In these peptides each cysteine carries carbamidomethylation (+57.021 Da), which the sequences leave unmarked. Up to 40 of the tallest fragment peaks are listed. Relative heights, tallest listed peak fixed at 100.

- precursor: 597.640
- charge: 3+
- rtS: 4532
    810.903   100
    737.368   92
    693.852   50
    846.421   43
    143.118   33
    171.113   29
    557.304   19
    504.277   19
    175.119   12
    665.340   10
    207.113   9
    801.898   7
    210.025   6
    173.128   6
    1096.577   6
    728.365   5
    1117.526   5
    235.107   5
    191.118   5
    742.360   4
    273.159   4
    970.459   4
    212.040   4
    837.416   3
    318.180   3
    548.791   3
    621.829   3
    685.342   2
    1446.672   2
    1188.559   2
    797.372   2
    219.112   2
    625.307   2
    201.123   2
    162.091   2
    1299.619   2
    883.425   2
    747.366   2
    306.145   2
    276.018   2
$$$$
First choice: VAFSGSEPIRQDSLER
P(correct): 99%
Alternatives: -
PTMs: none
Chemical formula: C76H123N23O27
Matched intensity: 92%
Backbone bonds with an ion: 10 of 15
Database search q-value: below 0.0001
Species: Pseudomonas aeruginosa
Fragment assignments: 810.903 = y14^2+ | 737.368 = y13^2+ | 693.852 = y12^2+ | 846.421 = y15^2+ | 143.118 = a2 | 171.113 = b2 | 557.304 = y9^2+ | 504.277 = y4 | 175.119 = y1 | 665.340 = y11^2+ | 207.113 = int FS-28 | 801.898 = y14-18^2+ | 173.128 = int SL-28 | 1096.577 = y9-17 | 728.365 = y13-18^2+ | 235.107 = int FS | 191.118 = int AF-28 | 837.416 = y15-18^2+ | 318.180 = b3 | 548.791 = y9-17^2+ | 621.829 = y10^2+ | 685.342 = y12-17^2+ | 219.112 = int AF | 201.123 = int SL | 747.366 = y6 | 306.145 = int AFS

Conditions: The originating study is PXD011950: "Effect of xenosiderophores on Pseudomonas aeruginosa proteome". This sample is of Pseudomonas aeruginosa PAO1 origin. The proteins had been digested by trypsin. The experiment used Q Exactive as its mass spectrometer.